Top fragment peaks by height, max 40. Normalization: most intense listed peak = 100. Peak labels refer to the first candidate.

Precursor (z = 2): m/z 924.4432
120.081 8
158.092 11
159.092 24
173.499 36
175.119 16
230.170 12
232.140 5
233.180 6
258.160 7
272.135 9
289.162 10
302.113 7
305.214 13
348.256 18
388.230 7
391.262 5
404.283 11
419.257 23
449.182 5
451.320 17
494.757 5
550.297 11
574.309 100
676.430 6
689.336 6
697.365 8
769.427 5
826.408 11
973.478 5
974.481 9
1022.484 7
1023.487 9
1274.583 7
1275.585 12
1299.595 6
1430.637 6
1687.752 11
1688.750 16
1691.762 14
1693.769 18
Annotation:
175.119	y1
232.140	y2
289.162	y3
388.230	y4
574.309	y5
689.336	y6
1022.484	y8
419.257	b1
550.297	b2
697.365	b3
826.408	b4
973.478	b5
1274.583	b7
158.092	y1-NH3
272.135	y3-NH3
391.262	a1
302.113	int WD
449.182	int FWD
120.081	imm. F
159.092	imm. W
305.214	tag ion
1023.487	y8 isotope
Match: [TMTpro]-NMFEFWDWVGGR
Probability correct: 99%
Chemical formula: C81[13C]7H119N19[15N]2O21S; Precursor error: -3.6 ppm; Explained intensity: 59%; Cleavages seen: 11 of 11; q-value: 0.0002; Protein's organism: Rattus norvegicus

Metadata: Sample: Rattus norvegicus. The digesting enzyme was trypsin. The instrument was Orbitrap Fusion, and the fragmentation method was HCD.